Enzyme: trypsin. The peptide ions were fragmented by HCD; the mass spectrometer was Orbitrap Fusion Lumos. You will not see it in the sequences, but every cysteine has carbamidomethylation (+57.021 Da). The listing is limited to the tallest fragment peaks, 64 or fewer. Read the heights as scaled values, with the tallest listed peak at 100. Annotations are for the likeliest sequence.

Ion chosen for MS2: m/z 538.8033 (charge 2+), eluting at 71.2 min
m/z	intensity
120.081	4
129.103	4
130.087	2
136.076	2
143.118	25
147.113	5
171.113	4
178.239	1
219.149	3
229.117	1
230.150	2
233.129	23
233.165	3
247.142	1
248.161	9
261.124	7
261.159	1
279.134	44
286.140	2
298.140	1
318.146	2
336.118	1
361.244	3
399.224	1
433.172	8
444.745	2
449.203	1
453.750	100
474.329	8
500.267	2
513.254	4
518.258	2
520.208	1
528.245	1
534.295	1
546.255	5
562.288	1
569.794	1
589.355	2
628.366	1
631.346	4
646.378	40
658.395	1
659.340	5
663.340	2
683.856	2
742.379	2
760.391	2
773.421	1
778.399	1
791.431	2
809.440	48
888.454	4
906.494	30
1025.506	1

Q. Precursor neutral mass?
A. 1075.592 Da [(m/z − 1.00728) × 2].

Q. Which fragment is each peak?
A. 147.113 = y1+ +K; 248.161 = y2+ +T; 361.244 = y3+ +L; 474.329 = y4+ +L; 589.355 = y5+ +D; 646.378 = y6+ +G; 809.440 = y7+ +Y; 906.494 = y8+ +P; 453.750 = y8++; 171.113 = b2+ +GL; 129.103 = y1-H2O+; 130.087 = y1-NH3+; 230.150 = y2-H2O+; 628.366 = y6-H2O+; 791.431 = y7-H2O+; 444.745 = y8-H2O++; 143.118 = a2+; 229.117 = internal DL; 233.129 = internal PY-CO; 261.124 = internal PY; 286.140 = internal GDL; 318.146 = internal PYG; 336.118 = internal YGD; 399.224 = internal GDLL; 433.172 = internal PYGD; 449.203 = internal YGDL; 546.255 = internal PYGDL; 659.340 = internal PYGDLL; 136.076 = imm(Y)

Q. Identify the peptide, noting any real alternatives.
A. GLPYGDLLTK (99%)

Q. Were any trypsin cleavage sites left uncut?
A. The peptide contains none.